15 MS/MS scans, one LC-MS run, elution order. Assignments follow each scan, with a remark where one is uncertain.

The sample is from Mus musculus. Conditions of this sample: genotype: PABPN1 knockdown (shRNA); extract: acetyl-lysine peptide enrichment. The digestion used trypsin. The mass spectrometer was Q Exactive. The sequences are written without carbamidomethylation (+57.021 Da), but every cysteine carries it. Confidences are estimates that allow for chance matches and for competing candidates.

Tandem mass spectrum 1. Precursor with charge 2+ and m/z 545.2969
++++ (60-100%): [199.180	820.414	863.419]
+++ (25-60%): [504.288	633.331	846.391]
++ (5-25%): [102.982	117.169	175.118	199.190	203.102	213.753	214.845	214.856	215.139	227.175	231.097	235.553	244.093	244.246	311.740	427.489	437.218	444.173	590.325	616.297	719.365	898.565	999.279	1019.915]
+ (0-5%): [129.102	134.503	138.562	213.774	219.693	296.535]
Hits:
- LITEEASK[Carbamyl]R - 90%
Explained peaks:
y1	175.118
a2	199.180
TE-28 internal	203.102
IT internal	215.139
b2	227.175
TE internal	231.097
y4	504.288
y5-17	616.297
y5	633.331
y7-17	846.391
y7	863.419

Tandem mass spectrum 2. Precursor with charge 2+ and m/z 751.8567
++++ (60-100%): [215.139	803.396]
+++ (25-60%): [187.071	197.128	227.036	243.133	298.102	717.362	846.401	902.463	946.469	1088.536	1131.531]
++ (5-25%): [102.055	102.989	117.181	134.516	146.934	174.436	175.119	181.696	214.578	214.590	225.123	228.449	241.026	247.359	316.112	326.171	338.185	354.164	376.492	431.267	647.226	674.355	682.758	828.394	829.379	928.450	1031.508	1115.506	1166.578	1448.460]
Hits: unassigned

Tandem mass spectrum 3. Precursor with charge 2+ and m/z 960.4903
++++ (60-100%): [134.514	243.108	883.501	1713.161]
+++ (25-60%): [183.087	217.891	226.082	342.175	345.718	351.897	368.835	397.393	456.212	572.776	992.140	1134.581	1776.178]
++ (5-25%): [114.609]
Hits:
- NQVTATK[Acetyl]ADGSTQVIDTK via the M+1 peak - 45%
- NQVTATKADGSTQVIDTK[Acetyl] via the M+1 peak - 15%
Explained peaks (best match):
b2-17	226.082
b2	243.108
b3	342.175
y11	1134.581

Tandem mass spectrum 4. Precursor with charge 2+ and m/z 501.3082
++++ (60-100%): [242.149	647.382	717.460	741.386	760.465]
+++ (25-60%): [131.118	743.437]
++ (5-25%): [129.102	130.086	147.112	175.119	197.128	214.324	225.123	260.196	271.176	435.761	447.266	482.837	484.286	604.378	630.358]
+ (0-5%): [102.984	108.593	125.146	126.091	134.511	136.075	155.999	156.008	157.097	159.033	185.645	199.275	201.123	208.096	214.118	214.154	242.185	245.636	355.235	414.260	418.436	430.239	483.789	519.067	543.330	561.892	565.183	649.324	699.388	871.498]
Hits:
- IQISITK[Carbamyl]R - 90%
Explained peaks:
y1	175.119
IS internal	201.123
a2	214.154
b2-17	225.123
b2	242.149
b3	355.235
y3-17	430.239
y7-18(2+)	435.761
y3	447.266
y5-17	630.358
y5	647.382
y6-17	743.437
y6	760.465
y7-17	871.498

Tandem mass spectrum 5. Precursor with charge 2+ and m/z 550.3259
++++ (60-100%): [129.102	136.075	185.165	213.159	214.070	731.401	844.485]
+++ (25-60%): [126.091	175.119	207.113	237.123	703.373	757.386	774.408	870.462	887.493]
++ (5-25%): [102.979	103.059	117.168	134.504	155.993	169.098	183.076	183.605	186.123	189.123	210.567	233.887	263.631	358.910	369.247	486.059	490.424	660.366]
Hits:
- VLIAEEVK[Carbamyl]R - 85%
Explained peaks:
y1	175.119
a2	185.165
b2	213.159
y5	703.373
y6-17	757.386
y6	774.408
y7-17	870.462
y7	887.493

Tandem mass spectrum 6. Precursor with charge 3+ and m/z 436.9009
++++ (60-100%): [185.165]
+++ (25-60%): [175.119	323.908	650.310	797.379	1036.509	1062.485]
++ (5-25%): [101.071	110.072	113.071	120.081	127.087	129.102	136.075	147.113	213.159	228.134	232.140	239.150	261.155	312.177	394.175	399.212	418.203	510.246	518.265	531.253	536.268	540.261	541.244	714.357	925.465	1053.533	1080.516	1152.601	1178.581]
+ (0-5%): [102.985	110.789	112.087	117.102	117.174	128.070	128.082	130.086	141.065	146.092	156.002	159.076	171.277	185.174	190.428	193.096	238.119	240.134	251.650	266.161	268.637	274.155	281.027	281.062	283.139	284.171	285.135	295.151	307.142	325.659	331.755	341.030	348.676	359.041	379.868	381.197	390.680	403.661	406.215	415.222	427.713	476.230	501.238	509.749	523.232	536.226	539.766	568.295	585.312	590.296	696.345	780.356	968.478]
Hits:
- LVQK[Acetyl]FNHSHR via the M+1 peak - 90%
Explained peaks:
imm. Q	101.071
imm. H	110.072
imm. R-17	112.087
imm. F	120.081
y1	175.119
a2	185.165
b2	213.159
VQ internal	228.134
y4(2+)	268.637
y2-17	295.151
y2	312.177
y5(2+)	325.659
y3-18	381.197
y6-17(2+)	390.680
y3	399.212
y4	536.268
y8-17(2+)	539.766
y5	650.310
y6-17	780.356
y6	797.379

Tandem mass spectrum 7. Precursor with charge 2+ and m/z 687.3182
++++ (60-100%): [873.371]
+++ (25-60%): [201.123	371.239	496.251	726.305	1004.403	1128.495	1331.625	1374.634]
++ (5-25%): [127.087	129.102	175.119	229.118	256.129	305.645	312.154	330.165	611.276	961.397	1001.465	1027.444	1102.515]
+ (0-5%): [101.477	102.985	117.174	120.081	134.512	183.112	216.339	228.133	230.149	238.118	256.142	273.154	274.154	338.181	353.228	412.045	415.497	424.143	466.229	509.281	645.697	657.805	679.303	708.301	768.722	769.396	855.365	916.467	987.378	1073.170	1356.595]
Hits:
- DITK[Acetyl]FDDGTYR via the M+1 peak - 99%
Explained peaks:
imm. F	120.081
y1	175.119
a2	201.123
b2	229.118
b3-18	312.154
b3	330.165
y2	338.181
y4	496.251
y5	611.276
y6	726.305
y7-18	855.365
y7	873.371

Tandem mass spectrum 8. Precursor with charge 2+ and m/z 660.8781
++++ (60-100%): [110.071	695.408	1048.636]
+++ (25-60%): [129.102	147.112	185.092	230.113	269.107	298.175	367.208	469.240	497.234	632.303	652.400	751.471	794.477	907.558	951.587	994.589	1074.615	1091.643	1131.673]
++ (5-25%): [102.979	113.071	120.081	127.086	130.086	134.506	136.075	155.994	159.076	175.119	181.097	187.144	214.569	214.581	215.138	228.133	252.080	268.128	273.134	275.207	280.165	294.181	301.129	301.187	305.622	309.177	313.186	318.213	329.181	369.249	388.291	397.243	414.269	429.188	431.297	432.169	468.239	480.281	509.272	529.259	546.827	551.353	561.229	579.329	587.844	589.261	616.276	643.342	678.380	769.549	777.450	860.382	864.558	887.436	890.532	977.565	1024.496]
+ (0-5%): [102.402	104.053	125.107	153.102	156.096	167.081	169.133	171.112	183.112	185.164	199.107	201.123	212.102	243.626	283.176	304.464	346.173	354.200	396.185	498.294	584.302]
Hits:
- AGTPSLVTYLK[Carbamyl]K - 90%
Explained peaks:
y1-18	129.102
y1-17	130.086
imm. Y	136.075
y1	147.112
b3-18	212.102
b3	230.113
PSL-18 internal	280.165
PSL internal	298.175
y2-17	301.187
y2	318.213
b5-18	396.185
PSLV internal	397.243
y3-17	414.269
y3	431.297
PSLVT internal	498.294
b6-18	509.272
y10-18(2+)	587.844
y5-17	678.380
y5	695.408
y6-17	777.450
y6	794.477
y7-17	890.532
y7	907.558
y8-17	977.565
y8	994.589
y9-17	1074.615
y9	1091.643

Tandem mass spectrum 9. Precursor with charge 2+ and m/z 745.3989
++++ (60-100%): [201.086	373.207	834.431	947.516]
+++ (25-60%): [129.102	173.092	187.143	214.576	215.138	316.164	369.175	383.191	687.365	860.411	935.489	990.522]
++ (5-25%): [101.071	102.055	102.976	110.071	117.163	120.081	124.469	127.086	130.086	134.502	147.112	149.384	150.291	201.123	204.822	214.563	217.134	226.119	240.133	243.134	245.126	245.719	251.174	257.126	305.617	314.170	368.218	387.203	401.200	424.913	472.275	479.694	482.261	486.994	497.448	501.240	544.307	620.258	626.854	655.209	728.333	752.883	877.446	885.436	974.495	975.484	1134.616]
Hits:
- AELSVIFADK[Carbamyl]PEK - 90%
Explained peaks:
imm. E	102.055
imm. F	120.081
y1-18	129.102
y1-17	130.086
y1	147.112
a2	173.092
b2	201.086
b3	314.170
y3	373.207
b4-18	383.191
b4	401.200
b5-18	482.261
y4	544.307
y7-17	860.411
y7	877.446
y8	990.522

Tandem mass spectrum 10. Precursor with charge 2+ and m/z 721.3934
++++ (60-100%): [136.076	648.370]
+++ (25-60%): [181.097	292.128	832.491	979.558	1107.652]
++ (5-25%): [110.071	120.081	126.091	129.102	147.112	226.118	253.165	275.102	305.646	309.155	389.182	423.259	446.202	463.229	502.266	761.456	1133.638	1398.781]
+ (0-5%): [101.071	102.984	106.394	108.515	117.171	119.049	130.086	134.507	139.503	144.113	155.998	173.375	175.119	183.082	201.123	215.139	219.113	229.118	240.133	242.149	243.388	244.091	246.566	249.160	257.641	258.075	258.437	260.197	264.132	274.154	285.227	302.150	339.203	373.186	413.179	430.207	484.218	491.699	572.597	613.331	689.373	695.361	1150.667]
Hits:
- YQK[Acetyl]FALPQYLK via the M+1 peak - 99%
Explained peaks:
imm. Q	101.071
imm. F	120.081
imm. K(ac)-17	126.091
y1-18	129.102
y1-17	130.086
imm. Y	136.076
y1	147.112
FA internal	219.113
PQ internal	226.118
y2	260.197
a2	264.132
b2-17	275.102
b2	292.128
LPQ internal	339.203
PQY internal	389.182
y3	423.259
LPQY internal	502.266
y5	648.370
y6	761.456
y7	832.491
y8	979.558

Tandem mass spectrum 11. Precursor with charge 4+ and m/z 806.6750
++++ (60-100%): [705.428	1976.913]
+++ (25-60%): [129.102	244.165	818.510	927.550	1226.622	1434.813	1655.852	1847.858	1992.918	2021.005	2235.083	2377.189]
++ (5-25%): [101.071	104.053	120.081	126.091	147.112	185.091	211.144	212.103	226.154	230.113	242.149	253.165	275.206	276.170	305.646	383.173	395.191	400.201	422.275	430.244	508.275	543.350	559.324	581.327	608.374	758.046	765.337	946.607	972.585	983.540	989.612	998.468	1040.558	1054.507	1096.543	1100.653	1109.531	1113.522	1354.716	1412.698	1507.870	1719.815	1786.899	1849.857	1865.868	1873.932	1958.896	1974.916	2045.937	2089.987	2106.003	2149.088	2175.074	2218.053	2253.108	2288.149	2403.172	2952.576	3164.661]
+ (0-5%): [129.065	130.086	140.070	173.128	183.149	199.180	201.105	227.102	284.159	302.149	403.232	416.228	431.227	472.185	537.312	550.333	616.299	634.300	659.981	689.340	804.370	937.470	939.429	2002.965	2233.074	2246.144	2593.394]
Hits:
- QTMQVDEHARPQTTLEQLQK[Acetyl]LPSVFKK via the M+1 peak - 55%
- QTMQVDEHARPQTTLEQ[Deamidated]LQK[Acetyl]LPSVFKK - 10%
- QTMQVDEHARPQTTLEQLQ[Deamidated]K[Acetyl]LPSVFKK - 10%
- QTMQ[Deamidated]VDEHARPQTTLEQLQK[Acetyl]LPSVFKK - 10%
Explained peaks (best match):
a1	101.071
imm. M	104.053
imm. F	120.081
imm. K(ac)-17	126.091
y1-18	129.102
y1-17	130.086
y1	147.112
b2-18	212.103
b2	230.113
y2	275.206
PSV internal	284.159
y3	422.275
PSVF internal	431.227
b4-17	472.185
y9-17(2+)	550.333
PSVFK internal	559.324
y5	608.374
y6	705.428
y7	818.510
b19-17(2+)	1109.531
b15-17	1719.815
b16-18	1847.858
b16	1865.868
b17-17	1976.913
b18-17	2089.987
b19-17	2218.053
b19	2235.083

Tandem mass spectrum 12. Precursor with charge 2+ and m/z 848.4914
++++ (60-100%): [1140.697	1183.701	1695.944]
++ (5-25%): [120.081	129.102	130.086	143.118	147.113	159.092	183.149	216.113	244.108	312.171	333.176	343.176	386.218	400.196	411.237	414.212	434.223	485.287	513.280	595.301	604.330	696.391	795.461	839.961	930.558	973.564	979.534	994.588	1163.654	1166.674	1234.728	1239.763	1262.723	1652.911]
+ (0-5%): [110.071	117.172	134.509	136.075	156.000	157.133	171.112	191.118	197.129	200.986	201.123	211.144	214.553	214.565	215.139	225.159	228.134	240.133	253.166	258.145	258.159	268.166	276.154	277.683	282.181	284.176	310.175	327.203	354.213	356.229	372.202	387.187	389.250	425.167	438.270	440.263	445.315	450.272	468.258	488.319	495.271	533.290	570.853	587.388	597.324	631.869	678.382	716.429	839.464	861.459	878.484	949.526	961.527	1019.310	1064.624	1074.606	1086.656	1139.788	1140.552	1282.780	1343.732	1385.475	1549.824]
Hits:
- GIGWVPIGSLEVVK[Carbamyl]AK - 90%
Explained peaks:
y1-18	129.102
y1-17	130.086
a2	143.118
y1	147.113
imm. W	159.092
b2	171.112
y2-17	201.123
b3	228.134
IGS-18 internal	240.133
IGS internal	258.145
PIG internal	268.166
GWV internal	343.176
a4	386.218
GSLE internal	387.187
y3	389.250
b4	414.212
a5	485.287
y4	488.319
b5-18	495.271
b5	513.280
y5	587.388
PIGSLE internal	597.324
y6	716.429
y9	973.564
y10	1086.656
y11-17	1166.674
y11	1183.701
y12	1282.780

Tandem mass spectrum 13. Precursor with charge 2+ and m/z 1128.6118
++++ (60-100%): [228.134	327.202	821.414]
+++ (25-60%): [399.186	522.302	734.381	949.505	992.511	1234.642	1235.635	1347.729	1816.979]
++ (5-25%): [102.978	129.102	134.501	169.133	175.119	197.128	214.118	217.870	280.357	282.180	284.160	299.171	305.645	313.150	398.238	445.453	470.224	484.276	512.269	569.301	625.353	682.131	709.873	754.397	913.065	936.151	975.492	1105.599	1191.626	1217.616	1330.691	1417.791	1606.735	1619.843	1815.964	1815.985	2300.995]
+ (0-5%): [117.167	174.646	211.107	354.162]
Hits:
- LNVAPVSDIIEIK[Carbamyl]SPDTFVR - 90%
Explained peaks:
PV-28 internal	169.133
y1	175.119
PV internal	197.128
b2-17	211.107
NV internal	214.118
b2	228.134
PVS internal	284.160
b3	327.202
b4	398.238
PVSD internal	399.186
PVSDI internal	512.269
y4	522.302
PVSDII internal	625.353
y6	734.381
y7	821.414
y8-17	975.492
y8	992.511
y9	1105.599
y10-17	1217.616
y10	1234.642
y10 iso1	1235.635
y11-17	1330.691
y11	1347.729
b13-18	1417.791

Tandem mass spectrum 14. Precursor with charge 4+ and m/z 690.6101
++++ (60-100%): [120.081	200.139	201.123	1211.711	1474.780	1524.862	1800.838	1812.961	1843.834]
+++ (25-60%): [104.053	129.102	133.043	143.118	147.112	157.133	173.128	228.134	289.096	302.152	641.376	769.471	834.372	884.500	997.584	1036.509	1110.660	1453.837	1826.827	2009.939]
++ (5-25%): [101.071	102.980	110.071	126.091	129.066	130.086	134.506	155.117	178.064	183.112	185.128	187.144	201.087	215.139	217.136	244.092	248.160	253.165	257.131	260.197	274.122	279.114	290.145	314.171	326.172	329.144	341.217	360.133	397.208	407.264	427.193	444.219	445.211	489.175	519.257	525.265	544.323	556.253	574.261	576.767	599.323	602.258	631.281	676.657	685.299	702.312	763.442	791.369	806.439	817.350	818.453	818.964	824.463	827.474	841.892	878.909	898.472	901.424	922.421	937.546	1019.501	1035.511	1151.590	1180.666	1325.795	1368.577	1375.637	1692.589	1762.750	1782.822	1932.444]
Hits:
- ASNK[Acetyl]FGADICQAELTIIDKPHFIK via the M+1 peak - 85%
- ASN[Deamidated]K[Acetyl]FGADICQAELTIIDKPHFIK - 15%
Explained peaks (best match):
imm. Q	101.071
imm. H	110.071
imm. F	120.081
imm. K(ac)-17	126.091
y1-18	129.102
y1-17	130.086
imm. C(cam)	133.043
imm. K(ac)	143.118
y1	147.112
GAD internal	244.092
y2	260.197
AEL internal	314.171
QAE internal	329.144
CQA internal	360.133
y3	407.264
CQAE internal	489.175
SNK[Acetyl]F internal	519.257
y4	544.323
y5	641.376
y6	769.471
y14-17(2+)	818.453
y7	884.500
y15-17(2+)	898.472
y8	997.584
y9	1110.660
y10	1211.711
y12	1453.837
y13	1524.862
y15	1812.961

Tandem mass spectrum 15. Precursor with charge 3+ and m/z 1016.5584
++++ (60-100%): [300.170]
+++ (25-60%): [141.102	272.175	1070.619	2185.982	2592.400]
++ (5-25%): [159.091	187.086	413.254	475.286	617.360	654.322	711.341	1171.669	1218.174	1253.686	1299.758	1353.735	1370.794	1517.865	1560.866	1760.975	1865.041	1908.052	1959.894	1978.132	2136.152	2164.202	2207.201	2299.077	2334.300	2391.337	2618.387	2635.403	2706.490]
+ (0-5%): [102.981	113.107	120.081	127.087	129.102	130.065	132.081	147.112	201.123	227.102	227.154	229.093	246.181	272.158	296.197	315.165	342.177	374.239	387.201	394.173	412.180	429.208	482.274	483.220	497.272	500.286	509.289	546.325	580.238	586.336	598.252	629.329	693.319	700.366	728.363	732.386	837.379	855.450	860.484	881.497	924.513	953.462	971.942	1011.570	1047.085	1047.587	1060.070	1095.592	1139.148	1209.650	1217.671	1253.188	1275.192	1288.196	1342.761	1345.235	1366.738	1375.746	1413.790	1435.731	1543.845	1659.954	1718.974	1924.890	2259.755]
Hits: not identified